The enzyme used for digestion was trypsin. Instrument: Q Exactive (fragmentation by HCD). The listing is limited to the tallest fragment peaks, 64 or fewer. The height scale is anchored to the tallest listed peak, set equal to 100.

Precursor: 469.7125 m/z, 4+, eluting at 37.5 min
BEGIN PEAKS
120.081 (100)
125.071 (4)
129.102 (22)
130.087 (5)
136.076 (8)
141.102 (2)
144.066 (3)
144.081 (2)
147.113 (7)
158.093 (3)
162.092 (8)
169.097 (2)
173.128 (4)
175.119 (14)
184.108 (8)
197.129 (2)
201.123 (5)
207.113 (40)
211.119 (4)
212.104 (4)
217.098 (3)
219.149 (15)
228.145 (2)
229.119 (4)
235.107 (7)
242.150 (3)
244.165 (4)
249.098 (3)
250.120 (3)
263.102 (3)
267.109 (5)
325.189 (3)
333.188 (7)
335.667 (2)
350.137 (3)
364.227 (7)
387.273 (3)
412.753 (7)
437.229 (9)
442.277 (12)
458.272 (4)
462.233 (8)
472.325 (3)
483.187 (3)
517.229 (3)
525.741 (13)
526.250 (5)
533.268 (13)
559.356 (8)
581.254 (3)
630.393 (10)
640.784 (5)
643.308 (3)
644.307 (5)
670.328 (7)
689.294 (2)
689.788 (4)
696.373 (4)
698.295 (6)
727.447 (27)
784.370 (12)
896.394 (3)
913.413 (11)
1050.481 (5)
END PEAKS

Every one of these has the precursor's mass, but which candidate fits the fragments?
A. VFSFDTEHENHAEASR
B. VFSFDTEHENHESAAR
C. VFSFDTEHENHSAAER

Answer: A, VFSFDTEHENHAEASR.

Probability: 99%
Fragment annotation: [(120.08, "F immonium"), (207.11, "internal FS-CO"), (219.15, "a2"), (175.12, "y1"), (525.74, "y9 2+"), (533.27, "y5"), (784.37, "y7"), (913.41, "y8"), (462.23, "y4"), (333.19, "y3"), (670.33, "y6"), (235.11, "internal FS"), (698.30, "y12 2+"), (267.11, "internal EH"), (640.78, "y11 2+"), (1050.48, "y9"), (689.79, "y12-NH3 2+"), (217.10, "internal FS-H2O"), (517.23, "y9-NH3 2+"), (249.10, "internal EH-H2O"), (350.14, "internal SFD"), (158.09, "y1-NH3"), (483.19, "internal DTEH"), (581.25, "y10-H2O 2+"), (263.10, "internal FD"), (896.39, "y8-NH3"), (335.67, "y6 2+"), (689.29, "y12-H2O 2+")]